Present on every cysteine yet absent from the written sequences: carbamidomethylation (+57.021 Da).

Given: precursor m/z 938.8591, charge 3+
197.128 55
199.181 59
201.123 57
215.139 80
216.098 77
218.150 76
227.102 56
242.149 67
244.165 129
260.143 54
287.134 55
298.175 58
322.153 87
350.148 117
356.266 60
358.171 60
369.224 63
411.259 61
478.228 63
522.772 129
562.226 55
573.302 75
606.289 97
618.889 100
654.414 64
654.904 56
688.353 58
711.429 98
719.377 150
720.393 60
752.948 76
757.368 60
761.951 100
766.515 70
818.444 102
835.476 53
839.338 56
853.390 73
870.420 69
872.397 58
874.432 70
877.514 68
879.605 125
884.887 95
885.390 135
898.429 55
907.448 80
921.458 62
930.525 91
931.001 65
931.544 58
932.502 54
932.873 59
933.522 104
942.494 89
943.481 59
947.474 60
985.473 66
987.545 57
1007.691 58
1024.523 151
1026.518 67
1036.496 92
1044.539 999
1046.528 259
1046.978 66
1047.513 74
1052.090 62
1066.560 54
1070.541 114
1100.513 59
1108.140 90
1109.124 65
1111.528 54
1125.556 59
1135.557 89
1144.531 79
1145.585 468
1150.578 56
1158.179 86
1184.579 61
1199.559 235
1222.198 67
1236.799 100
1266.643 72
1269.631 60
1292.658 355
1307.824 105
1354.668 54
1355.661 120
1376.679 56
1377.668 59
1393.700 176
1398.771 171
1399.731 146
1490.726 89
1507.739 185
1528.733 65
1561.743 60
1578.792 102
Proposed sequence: KVKPSILIGASAAANTFTPEVLQEMAK, probability 90%
Chemical formula: C126H212N32O38S | Explained intensity: 48% | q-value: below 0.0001
Peak annotations: 201.123 is y2-NH3, 216.098 is internal NT, 218.150 is y2, 227.102 is internal PE, 242.149 is internal LQ, 287.134 is internal ANT, 298.175 is internal PSI, 356.266 is b3, 358.171 is internal AANT, 411.259 is internal PSIL, 478.228 is y4, 522.772 is y9++, 573.302 is y10++, 606.289 is y5, 618.889 is b13++, 654.414 is b14++, 688.353 is y12-H2O++, 711.429 is b15++, 719.377 is y6, 752.948 is b16-H2O++, 761.951 is b16++, 766.515 is b7, 818.444 is y7, 835.476 is b17++, 879.605 is b8, 947.474 is y8, 1026.518 is y9-H2O, 1044.539 is y9, 1145.585 is y10, 1292.658 is y11, 1307.824 is b14, 1376.679 is y12-NH3, 1393.700 is y12, 1490.726 is y13-NH3, 1507.739 is y13, 1561.743 is y14-NH3, 1578.792 is y14

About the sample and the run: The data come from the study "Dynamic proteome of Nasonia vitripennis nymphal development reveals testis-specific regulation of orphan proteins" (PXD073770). The sample derives from Nasonia vitripennis. Protease used: trypsin. Data acquired on Q Exactive HF.